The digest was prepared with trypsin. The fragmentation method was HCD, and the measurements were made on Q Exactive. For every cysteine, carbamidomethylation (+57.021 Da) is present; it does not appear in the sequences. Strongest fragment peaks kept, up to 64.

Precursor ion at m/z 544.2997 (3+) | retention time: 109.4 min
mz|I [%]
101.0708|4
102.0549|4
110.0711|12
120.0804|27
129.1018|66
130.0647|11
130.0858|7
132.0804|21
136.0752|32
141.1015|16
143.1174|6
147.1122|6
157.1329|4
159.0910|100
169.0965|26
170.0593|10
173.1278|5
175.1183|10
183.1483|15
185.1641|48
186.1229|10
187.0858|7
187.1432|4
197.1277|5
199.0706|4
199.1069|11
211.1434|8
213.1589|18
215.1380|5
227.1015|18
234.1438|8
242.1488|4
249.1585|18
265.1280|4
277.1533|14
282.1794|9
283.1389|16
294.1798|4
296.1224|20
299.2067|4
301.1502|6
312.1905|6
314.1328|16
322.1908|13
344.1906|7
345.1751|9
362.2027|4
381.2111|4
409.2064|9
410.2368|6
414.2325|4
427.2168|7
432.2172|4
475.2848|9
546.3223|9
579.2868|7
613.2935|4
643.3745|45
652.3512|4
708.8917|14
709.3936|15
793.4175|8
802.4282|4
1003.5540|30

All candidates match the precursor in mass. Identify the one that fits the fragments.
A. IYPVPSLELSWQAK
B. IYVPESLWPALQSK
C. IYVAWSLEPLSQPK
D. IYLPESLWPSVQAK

Selected: B, IYVPESLWPALQSK. Count of matched b and y ions: 2 for A, 9 for B, 2 for C and 2 for D.

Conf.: almost certain
Marked peaks:
159.0910  imm(W)
129.1018  y1-18
643.3745  y6
136.0752  imm(Y)
296.1224  int(PES-18)
249.1585  a2
314.1328  int(PES)
277.1533  b2
322.1908  y6^2
546.3223  y5
475.2848  y4
282.1794  int(PAL)
345.1751  y3-17
234.1438  y2
130.0858  y1-17
344.1906  y3-18
427.2168  int(PESL)
147.1122  y1
410.2368  int(PALQ)
102.0549  imm(E)
362.2027  y3
802.4282  b7
101.0708  imm(Q)
613.2935  int(PESLW)